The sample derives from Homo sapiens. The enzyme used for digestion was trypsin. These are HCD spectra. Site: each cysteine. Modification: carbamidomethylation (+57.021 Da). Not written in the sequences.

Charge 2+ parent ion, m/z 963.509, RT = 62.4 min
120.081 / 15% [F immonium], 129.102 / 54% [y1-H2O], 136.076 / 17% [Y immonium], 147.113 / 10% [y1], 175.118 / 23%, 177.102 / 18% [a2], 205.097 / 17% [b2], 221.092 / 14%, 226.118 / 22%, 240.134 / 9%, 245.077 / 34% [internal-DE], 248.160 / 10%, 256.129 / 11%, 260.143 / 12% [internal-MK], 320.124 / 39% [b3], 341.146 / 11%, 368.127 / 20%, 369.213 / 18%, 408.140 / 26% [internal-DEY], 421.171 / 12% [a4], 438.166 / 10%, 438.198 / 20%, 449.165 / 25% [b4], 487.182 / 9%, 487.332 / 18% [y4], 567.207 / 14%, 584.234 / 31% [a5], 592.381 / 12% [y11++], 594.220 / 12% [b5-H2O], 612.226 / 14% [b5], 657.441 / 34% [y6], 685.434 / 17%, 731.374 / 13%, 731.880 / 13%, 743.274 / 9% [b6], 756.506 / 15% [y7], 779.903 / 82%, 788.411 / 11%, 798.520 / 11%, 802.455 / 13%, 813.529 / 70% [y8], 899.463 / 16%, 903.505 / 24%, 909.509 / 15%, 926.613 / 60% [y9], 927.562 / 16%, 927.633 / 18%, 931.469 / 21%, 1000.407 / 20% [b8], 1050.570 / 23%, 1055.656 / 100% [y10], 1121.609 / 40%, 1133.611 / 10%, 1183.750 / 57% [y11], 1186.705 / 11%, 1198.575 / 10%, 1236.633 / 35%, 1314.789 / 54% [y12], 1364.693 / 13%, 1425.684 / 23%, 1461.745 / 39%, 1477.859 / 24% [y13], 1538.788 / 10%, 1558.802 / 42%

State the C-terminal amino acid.
That is lysine (K).

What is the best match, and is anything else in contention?
GFDEYMKELGVGIALRK (99%)

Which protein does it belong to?
Fatty acid-binding protein 5 (FABP5, Q01469), residues 18 to 34.

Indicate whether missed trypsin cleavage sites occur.
2 in total, after K7 and R16.

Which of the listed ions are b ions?
b2, b3, b4, b5, b6 and b8.